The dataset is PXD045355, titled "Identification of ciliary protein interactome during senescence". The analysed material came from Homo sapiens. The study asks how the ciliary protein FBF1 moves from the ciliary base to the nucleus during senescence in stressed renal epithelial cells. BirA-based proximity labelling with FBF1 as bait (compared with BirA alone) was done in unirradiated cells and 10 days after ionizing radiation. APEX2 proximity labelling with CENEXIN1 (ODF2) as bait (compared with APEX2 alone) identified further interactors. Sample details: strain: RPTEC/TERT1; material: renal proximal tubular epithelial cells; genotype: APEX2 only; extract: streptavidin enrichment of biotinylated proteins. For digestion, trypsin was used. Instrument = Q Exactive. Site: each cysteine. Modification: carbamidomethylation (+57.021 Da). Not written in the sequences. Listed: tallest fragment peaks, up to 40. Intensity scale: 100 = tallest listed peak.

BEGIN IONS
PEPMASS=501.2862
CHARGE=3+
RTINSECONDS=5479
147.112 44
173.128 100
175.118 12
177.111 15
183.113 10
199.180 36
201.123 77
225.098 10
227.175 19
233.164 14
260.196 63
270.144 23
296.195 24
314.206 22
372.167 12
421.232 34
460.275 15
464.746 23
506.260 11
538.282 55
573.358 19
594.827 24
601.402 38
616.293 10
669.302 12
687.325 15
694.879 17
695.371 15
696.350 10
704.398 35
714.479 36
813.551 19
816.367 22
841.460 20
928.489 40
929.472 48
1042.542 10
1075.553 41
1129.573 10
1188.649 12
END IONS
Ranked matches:
- LSLIFSHMLAELK, probability 80%
- LSLIFSHMLAEIK, probability 15%
Precursor neutral mass: 1500.837 Da
Peak labels, taking the likeliest candidate:
ion	m/z
y1	147.11
a2	173.13
b2-H2O	183.11
int LI-CO	199.18
b2	201.12
int SH	225.10
int LI	227.18
y2	260.20
b3-H2O	296.20
b3	314.21
int FSH	372.17
y7²⁺	421.23
y4	460.28
y8²⁺	464.75
y9²⁺	538.28
y5	573.36
y10²⁺	594.83
y12²⁺	694.88
y6	704.40
y7	841.46
y8	928.49
y9	1075.55
y10	1188.65